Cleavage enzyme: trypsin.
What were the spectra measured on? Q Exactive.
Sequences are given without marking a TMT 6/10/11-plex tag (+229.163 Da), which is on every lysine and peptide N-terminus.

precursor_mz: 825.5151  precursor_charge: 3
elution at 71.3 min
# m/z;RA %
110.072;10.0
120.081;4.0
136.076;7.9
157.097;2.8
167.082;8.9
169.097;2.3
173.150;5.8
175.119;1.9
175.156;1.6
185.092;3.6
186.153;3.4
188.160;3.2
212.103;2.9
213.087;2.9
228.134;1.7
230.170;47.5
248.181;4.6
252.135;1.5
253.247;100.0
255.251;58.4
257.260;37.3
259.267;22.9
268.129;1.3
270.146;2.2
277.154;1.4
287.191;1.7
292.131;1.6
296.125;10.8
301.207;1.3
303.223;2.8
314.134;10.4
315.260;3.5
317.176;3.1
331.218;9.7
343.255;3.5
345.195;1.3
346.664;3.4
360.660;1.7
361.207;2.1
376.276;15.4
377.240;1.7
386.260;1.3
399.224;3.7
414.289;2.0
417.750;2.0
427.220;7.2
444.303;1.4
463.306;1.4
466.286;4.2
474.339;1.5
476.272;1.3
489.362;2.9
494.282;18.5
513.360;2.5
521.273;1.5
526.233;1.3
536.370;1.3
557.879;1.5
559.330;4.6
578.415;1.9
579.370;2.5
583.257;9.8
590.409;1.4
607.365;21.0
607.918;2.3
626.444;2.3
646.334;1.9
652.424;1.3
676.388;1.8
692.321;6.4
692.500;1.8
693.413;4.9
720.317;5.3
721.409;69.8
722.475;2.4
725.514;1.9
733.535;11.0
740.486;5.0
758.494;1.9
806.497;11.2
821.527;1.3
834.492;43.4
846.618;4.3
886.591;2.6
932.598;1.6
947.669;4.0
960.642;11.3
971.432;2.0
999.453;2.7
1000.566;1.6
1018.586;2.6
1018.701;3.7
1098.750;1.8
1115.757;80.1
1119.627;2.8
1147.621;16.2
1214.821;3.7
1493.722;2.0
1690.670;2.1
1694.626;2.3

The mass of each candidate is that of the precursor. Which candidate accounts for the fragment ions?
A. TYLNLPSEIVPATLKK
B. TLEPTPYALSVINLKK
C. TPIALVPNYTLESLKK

A
Matched fragment ions of the b and y series: 16 for A, 7 for B and 4 for C.

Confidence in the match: 99%
Peak assignments: Y immonium 136.076, cleaved tag 230.170, int PAT-H2O 252.135, int PAT 270.146, int PSE-H2O 296.125, a1 303.223, int PSE 314.134, b1 331.218, y1 376.276, int LPSE 427.220, a2 466.286, y4++ 474.339, b2-H2O 476.272, b2 494.282, a3 579.370, b3 607.365, y7++ 607.918, a4 693.413, b4 721.409, y2 733.535, int PATLK 740.486, a5 806.497, b5 834.492, y3 846.618, y4 947.669, b7-H2O 1000.566, b7 1018.586, y5 1018.701, y6 1115.757, a8 1119.627, b8 1147.621, y7 1214.821